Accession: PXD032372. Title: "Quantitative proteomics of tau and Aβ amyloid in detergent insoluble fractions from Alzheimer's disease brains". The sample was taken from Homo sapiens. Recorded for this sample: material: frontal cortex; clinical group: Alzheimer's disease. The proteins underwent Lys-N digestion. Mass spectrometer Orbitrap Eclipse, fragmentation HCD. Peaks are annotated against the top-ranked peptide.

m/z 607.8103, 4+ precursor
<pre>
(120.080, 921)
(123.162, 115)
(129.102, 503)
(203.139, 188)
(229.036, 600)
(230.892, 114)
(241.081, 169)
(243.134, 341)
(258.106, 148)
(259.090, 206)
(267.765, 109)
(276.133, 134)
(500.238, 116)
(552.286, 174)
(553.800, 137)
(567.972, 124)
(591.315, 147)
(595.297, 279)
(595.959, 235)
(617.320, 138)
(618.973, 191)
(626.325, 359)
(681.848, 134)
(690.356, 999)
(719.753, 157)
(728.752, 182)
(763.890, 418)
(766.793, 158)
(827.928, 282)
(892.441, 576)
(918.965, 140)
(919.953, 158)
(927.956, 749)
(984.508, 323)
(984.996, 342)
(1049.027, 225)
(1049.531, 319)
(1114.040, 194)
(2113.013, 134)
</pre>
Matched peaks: 203.139 y2, 1049.531 y9, 626.325 b11++, 690.356 b12++, 763.890 b13++, 827.928 b14++, 552.286 b14+++, 892.441 b15++, 595.297 b15+++, 927.956 b16++, 618.973 b16+++, 984.508 b17++, 1049.027 b18++, 617.320 b11-H2O++, 681.848 b12-NH3++, 918.965 b16-H2O++, 241.081 int. EE-H2O, 243.134 int. LE, 258.106 int. EQ, 259.090 int. EE, 276.133 int. QF, 120.080 imm(F)
Match: KGKSCRTITFEQFQEALEELA
Estimated confidence: 0.90
PTMs: none | Formula: C106H170N28O35S | Calculated monoisotopic mass: 2427.2104 Da | Cleavages seen: 9 of 20 | From protein: Tubulin polymerization-promoting protein (TPPP, O94811) | Location: 104-124 | Neutral mass: 2427.212 Da